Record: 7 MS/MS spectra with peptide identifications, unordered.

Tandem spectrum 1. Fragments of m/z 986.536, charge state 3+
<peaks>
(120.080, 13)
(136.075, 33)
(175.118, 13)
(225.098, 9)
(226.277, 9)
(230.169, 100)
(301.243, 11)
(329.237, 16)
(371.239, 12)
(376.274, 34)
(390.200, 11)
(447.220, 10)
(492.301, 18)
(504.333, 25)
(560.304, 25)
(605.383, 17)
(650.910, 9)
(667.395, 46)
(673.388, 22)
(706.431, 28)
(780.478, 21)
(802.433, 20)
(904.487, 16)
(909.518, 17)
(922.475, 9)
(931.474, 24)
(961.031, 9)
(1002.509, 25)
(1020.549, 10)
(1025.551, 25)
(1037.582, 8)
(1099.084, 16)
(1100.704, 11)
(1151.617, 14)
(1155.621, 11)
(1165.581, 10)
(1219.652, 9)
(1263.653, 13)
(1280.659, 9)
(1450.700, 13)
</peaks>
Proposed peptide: [TMT6plex]-VYLTPDGTSSEYDSILVEINK[TMT6plex]R [probable, 90%]
Formula: C126[13C]8H215N29[15N]2O43
Peak annotations:
<peaks>
(120.080, 13) = unassigned
(136.075, 33) = Y immonium
(175.118, 13) = y1+
(225.098, 9) = unassigned
(226.277, 9) = unassigned
(230.169, 100) = whole tag
(301.243, 11) = a1+
(329.237, 16) = b1+
(371.239, 12) = unassigned
(376.274, 34) = unassigned
(390.200, 11) = unassigned
(447.220, 10) = unassigned
(492.301, 18) = b2+
(504.333, 25) = unassigned
(560.304, 25) = unassigned
(605.383, 17) = b3+
(650.910, 9) = y9++
(667.395, 46) = unassigned
(673.388, 22) = unassigned
(706.431, 28) = b4+
(780.478, 21) = unassigned
(802.433, 20) = unassigned
(904.487, 16) = unassigned
(909.518, 17) = unassigned
(922.475, 9) = unassigned
(931.474, 24) = unassigned
(961.031, 9) = unassigned
(1002.509, 25) = unassigned
(1020.549, 10) = y16++
(1025.551, 25) = unassigned
(1037.582, 8) = unassigned
(1099.084, 16) = unassigned
(1100.704, 11) = y7+
(1151.617, 14) = unassigned
(1155.621, 11) = unassigned
(1165.581, 10) = unassigned
(1219.652, 9) = unassigned
(1263.653, 13) = unassigned
(1280.659, 9) = unassigned
(1450.700, 13) = unassigned
</peaks>

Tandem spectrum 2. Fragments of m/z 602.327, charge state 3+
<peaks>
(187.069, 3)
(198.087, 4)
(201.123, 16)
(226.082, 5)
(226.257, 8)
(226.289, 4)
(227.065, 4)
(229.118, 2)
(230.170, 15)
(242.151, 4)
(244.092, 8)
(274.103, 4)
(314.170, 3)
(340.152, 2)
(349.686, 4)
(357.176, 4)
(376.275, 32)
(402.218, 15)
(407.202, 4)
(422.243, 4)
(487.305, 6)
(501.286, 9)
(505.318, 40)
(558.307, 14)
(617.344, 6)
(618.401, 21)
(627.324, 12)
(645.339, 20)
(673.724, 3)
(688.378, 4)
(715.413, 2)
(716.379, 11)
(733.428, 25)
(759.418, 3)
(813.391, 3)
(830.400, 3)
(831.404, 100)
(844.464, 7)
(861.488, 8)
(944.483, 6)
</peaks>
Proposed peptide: [TMT6plex]-GDVGSADIQDLEK[TMT6plex] [confident, 99%]
Formula: C71[13C]8H131N17[15N]2O28
Peak annotations:
<peaks>
(187.069, 3) = AD internal
(198.087, 4) = unassigned
(201.123, 16) = DI-CO internal
(226.082, 5) = unassigned
(226.257, 8) = unassigned
(226.289, 4) = unassigned
(227.065, 4) = unassigned
(229.118, 2) = DI internal
(230.170, 15) = whole tag
(242.151, 4) = IQ internal
(244.092, 8) = QD internal
(274.103, 4) = SAD internal
(314.170, 3) = unassigned
(340.152, 2) = unassigned
(349.686, 4) = unassigned
(357.176, 4) = DIQ internal
(376.275, 32) = y1+
(402.218, 15) = b2+
(407.202, 4) = unassigned
(422.243, 4) = y5-H2O++
(487.305, 6) = y2-H2O+
(501.286, 9) = b3+
(505.318, 40) = y2+
(558.307, 14) = b4+
(617.344, 6) = a5+
(618.401, 21) = y3+
(627.324, 12) = b5-H2O+
(645.339, 20) = b5+
(673.724, 3) = unassigned
(688.378, 4) = a6+
(715.413, 2) = y4-H2O+
(716.379, 11) = b6+
(733.428, 25) = y4+
(759.418, 3) = unassigned
(813.391, 3) = b7-H2O+
(830.400, 3) = unassigned
(831.404, 100) = b7+
(844.464, 7) = y5-NH3+
(861.488, 8) = y5+
(944.483, 6) = b8+
</peaks>

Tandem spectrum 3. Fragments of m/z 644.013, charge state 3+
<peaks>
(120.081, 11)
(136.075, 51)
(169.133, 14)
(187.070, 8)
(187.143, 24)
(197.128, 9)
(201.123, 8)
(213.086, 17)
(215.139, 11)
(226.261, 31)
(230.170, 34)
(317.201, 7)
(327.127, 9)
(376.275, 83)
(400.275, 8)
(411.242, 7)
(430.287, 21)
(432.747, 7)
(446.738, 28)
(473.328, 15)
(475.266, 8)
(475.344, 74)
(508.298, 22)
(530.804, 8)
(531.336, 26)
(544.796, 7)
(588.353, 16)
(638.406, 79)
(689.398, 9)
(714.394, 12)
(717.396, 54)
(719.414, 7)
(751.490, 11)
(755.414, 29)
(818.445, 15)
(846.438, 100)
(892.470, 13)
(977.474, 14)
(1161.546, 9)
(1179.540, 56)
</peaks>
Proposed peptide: [TMT6plex]-SITGEEMSDIYVK[TMT6plex] [confident, 99%]
Formula: C79[13C]8H142N16[15N]2O28S
Peak annotations:
<peaks>
(120.081, 11) = unassigned
(136.075, 51) = Y immonium
(169.133, 14) = unassigned
(187.070, 8) = GE internal
(187.143, 24) = IT-CO internal
(197.128, 9) = IT-H2O internal
(201.123, 8) = unassigned
(213.086, 17) = unassigned
(215.139, 11) = IT internal
(226.261, 31) = unassigned
(230.170, 34) = whole tag
(317.201, 7) = b1+
(327.127, 9) = unassigned
(376.275, 83) = y1+
(400.275, 8) = unassigned
(411.242, 7) = unassigned
(430.287, 21) = b2+
(432.747, 7) = unassigned
(446.738, 28) = unassigned
(473.328, 15) = unassigned
(475.266, 8) = unassigned
(475.344, 74) = y2+
(508.298, 22) = unassigned
(530.804, 8) = unassigned
(531.336, 26) = b3+
(544.796, 7) = unassigned
(588.353, 16) = b4+
(638.406, 79) = y3+
(689.398, 9) = a5+
(714.394, 12) = unassigned
(717.396, 54) = b5+
(719.414, 7) = unassigned
(751.490, 11) = y4+
(755.414, 29) = unassigned
(818.445, 15) = a6+
(846.438, 100) = b6+
(892.470, 13) = unassigned
(977.474, 14) = b7+
(1161.546, 9) = unassigned
(1179.540, 56) = b9+
</peaks>

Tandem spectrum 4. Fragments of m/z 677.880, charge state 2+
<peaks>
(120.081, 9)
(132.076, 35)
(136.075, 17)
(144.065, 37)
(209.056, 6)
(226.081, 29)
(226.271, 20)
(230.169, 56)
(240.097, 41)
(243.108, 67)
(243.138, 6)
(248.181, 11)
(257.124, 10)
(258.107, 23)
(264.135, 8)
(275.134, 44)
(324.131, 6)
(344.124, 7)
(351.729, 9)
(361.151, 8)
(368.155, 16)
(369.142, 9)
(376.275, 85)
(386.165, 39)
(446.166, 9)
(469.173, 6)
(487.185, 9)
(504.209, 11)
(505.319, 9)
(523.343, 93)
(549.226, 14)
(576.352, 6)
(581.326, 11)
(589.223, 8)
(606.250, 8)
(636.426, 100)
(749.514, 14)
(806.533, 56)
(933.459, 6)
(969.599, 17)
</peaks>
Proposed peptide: [Acetyl]-TNQYGILFK[TMT6plex] [confident, 99%]
Formula: C61[13C]4H100N13[15N]O17
Peak annotations:
<peaks>
(120.081, 9) = F immonium
(132.076, 35) = unassigned
(136.075, 17) = Y immonium
(144.065, 37) = b1+
(209.056, 6) = unassigned
(226.081, 29) = unassigned
(226.271, 20) = unassigned
(230.169, 56) = whole tag
(240.097, 41) = b2-H2O+
(243.108, 67) = NQ internal
(243.138, 6) = unassigned
(248.181, 11) = unassigned
(257.124, 10) = unassigned
(258.107, 23) = b2+
(264.135, 8) = unassigned
(275.134, 44) = unassigned
(324.131, 6) = unassigned
(344.124, 7) = unassigned
(351.729, 9) = unassigned
(361.151, 8) = unassigned
(368.155, 16) = b3-H2O+
(369.142, 9) = b3-NH3+
(376.275, 85) = y1+
(386.165, 39) = b3+
(446.166, 9) = unassigned
(469.173, 6) = unassigned
(487.185, 9) = unassigned
(504.209, 11) = unassigned
(505.319, 9) = unassigned
(523.343, 93) = y2+
(549.226, 14) = b4+
(576.352, 6) = unassigned
(581.326, 11) = unassigned
(589.223, 8) = b5-NH3+
(606.250, 8) = b5+
(636.426, 100) = y3+
(749.514, 14) = y4+
(806.533, 56) = y5+
(933.459, 6) = unassigned
(969.599, 17) = y6+
</peaks>

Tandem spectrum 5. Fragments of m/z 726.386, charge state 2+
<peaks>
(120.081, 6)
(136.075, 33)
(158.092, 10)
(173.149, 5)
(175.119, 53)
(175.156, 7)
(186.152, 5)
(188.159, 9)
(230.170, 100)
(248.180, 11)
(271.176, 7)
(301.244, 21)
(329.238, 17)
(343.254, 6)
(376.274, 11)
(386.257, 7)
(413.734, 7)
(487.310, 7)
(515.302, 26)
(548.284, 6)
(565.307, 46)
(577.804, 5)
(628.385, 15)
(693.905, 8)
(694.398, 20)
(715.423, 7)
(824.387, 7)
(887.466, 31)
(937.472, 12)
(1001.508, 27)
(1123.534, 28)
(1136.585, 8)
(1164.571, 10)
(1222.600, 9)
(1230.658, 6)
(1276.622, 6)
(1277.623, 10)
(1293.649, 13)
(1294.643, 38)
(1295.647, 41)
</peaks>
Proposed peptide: [TMT6plex]-VGELSGDNYLR [confident, 99%]
Formula: C60[13C]4H103N16[15N]O21
Peak annotations:
<peaks>
(120.081, 6) = unassigned
(136.075, 33) = Y immonium
(158.092, 10) = y1-NH3+
(173.149, 5) = unassigned
(175.119, 53) = y1+
(175.156, 7) = unassigned
(186.152, 5) = unassigned
(188.159, 9) = unassigned
(230.170, 100) = whole tag
(248.180, 11) = unassigned
(271.176, 7) = y2-NH3+
(301.244, 21) = a1+
(329.238, 17) = b1+
(343.254, 6) = unassigned
(376.274, 11) = unassigned
(386.257, 7) = b2+
(413.734, 7) = unassigned
(487.310, 7) = a3+
(515.302, 26) = b3+
(548.284, 6) = y4-NH3+
(565.307, 46) = y4+
(577.804, 5) = unassigned
(628.385, 15) = b4+
(693.905, 8) = unassigned
(694.398, 20) = unassigned
(715.423, 7) = b5+
(824.387, 7) = y7+
(887.466, 31) = b7+
(937.472, 12) = y8+
(1001.508, 27) = b8+
(1123.534, 28) = y10+
(1136.585, 8) = unassigned
(1164.571, 10) = b9+
(1222.600, 9) = unassigned
(1230.658, 6) = unassigned
(1276.622, 6) = unassigned
(1277.623, 10) = unassigned
(1293.649, 13) = unassigned
(1294.643, 38) = unassigned
(1295.647, 41) = unassigned
</peaks>

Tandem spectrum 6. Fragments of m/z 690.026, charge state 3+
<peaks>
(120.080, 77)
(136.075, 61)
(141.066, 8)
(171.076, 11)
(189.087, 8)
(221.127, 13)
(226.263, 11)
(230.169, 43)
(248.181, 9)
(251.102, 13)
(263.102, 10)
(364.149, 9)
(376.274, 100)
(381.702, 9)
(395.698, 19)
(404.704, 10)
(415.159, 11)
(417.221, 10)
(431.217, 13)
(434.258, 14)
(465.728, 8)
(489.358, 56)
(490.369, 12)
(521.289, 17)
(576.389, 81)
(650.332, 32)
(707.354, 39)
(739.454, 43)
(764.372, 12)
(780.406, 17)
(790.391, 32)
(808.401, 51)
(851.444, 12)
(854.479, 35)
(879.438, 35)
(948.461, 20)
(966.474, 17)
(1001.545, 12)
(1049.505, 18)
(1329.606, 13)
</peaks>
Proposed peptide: [TMT6plex]-GFSEGTASTFDYSLK[TMT6plex] [confident, 99%]
Formula: C88[13C]8H144N18[15N]2O30
Peak annotations:
<peaks>
(120.080, 77) = F immonium
(136.075, 61) = Y immonium
(141.066, 8) = unassigned
(171.076, 11) = ST-H2O internal
(189.087, 8) = ST internal
(221.127, 13) = unassigned
(226.263, 11) = unassigned
(230.169, 43) = whole tag
(248.181, 9) = unassigned
(251.102, 13) = YS internal
(263.102, 10) = FD internal
(364.149, 9) = FSE internal
(376.274, 100) = y1+
(381.702, 9) = unassigned
(395.698, 19) = unassigned
(404.704, 10) = unassigned
(415.159, 11) = unassigned
(417.221, 10) = unassigned
(431.217, 13) = unassigned
(434.258, 14) = b2+
(465.728, 8) = unassigned
(489.358, 56) = y2+
(490.369, 12) = unassigned
(521.289, 17) = b3+
(576.389, 81) = y3+
(650.332, 32) = b4+
(707.354, 39) = b5+
(739.454, 43) = y4+
(764.372, 12) = unassigned
(780.406, 17) = a6+
(790.391, 32) = b6-H2O+
(808.401, 51) = b6+
(851.444, 12) = a7+
(854.479, 35) = y5+
(879.438, 35) = b7+
(948.461, 20) = b8-H2O+
(966.474, 17) = b8+
(1001.545, 12) = y6+
(1049.505, 18) = b9-H2O+
(1329.606, 13) = b11+
</peaks>

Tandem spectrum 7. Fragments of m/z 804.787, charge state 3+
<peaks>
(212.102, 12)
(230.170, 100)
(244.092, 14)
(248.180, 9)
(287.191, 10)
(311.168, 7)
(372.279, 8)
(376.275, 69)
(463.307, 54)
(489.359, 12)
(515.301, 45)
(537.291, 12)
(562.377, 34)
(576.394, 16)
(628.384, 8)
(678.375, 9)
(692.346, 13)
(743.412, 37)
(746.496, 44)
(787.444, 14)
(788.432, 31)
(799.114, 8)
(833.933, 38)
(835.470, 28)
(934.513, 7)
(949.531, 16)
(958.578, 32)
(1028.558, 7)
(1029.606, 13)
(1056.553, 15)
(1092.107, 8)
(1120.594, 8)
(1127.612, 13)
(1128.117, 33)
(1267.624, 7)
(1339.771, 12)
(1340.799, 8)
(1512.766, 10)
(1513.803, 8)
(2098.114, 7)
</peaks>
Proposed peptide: [TMT6plex]-GLDIDSSRPNVAPDGLSLK[TMT6plex] [confident, 99%]
Formula: C99[13C]8H180N26[15N]2O34
Peak annotations:
<peaks>
(212.102, 12) = PN internal
(230.170, 100) = whole tag
(244.092, 14) = unassigned
(248.180, 9) = unassigned
(287.191, 10) = b1+
(311.168, 7) = PNV internal
(372.279, 8) = a2+
(376.275, 69) = y1+
(463.307, 54) = unassigned
(489.359, 12) = y2+
(515.301, 45) = b3+
(537.291, 12) = b8++
(562.377, 34) = unassigned
(576.394, 16) = y3+
(628.384, 8) = b4+
(678.375, 9) = unassigned
(692.346, 13) = unassigned
(743.412, 37) = b5+
(746.496, 44) = y5+
(787.444, 14) = unassigned
(788.432, 31) = unassigned
(799.114, 8) = prec-NH3+++
(833.933, 38) = b14++
(835.470, 28) = y14++
(934.513, 7) = unassigned
(949.531, 16) = y16++
(958.578, 32) = y7+
(1028.558, 7) = unassigned
(1029.606, 13) = y8+
(1056.553, 15) = b8-NH3+
(1092.107, 8) = unassigned
(1120.594, 8) = unassigned
(1127.612, 13) = unassigned
(1128.117, 33) = unassigned
(1267.624, 7) = unassigned
(1339.771, 12) = y11+
(1340.799, 8) = unassigned
(1512.766, 10) = unassigned
(1513.803, 8) = unassigned
(2098.114, 7) = unassigned
</peaks>

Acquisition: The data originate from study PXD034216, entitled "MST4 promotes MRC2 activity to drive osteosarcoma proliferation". Source species: Homo sapiens. Sample details: strain: SaOS-2; material: osteosarcoma cells; tmt mix: MST4 overexpression and empty vector control, three replicates each. The proteins were cleaved with trypsin. Precursors were fragmented using HCD; instrument: Orbitrap Fusion.